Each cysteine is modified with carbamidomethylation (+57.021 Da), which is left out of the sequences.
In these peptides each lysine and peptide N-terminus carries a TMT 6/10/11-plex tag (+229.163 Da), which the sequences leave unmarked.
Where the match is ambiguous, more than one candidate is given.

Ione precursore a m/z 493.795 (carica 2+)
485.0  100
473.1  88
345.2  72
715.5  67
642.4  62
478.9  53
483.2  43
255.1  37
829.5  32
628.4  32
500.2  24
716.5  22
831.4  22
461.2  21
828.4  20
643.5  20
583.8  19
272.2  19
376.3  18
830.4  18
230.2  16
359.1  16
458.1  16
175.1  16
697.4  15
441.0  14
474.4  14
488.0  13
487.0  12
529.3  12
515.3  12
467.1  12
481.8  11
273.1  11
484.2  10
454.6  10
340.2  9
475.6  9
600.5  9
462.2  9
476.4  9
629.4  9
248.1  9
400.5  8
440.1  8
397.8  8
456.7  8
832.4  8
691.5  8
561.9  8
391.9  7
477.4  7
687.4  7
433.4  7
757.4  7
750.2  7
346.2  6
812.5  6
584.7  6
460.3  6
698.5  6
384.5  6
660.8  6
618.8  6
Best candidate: DIGLSPR
P(correct): 99%
Modifications: only the fixed ones; Chemical formula: C40[13C]4H76N11[15N]O13; Cleavages seen: 6 of 6; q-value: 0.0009; Protein: Disco-interacting protein 2 homolog B (DIP2B, Q9P265); Observed mass: 985.575 Da
Fragment ions: y1 = 175.1, y2 = 272.2, y3 = 359.1, y5 = 529.3, y6 = 642.4, b1 = 345.2, b3 = 515.3, b4 = 628.4, b5 = 715.5, b6 = 812.5, y2-NH3 = 255.1, b5-H2O = 697.4, a5 = 687.4, precursor-H2O++ = 485.0, b4 isotope = 629.4, y6 isotope = 643.5, b5-H2O isotope = 698.5, b5 isotope = 716.5

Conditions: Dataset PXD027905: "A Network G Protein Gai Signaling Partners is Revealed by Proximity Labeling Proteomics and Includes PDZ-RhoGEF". The sample was sourced from Homo sapiens. Digested with trypsin. Fragmentation by CID; spectra measured on Orbitrap Fusion. Fragments were measured at unit resolution, so match them within 0.5 m/z.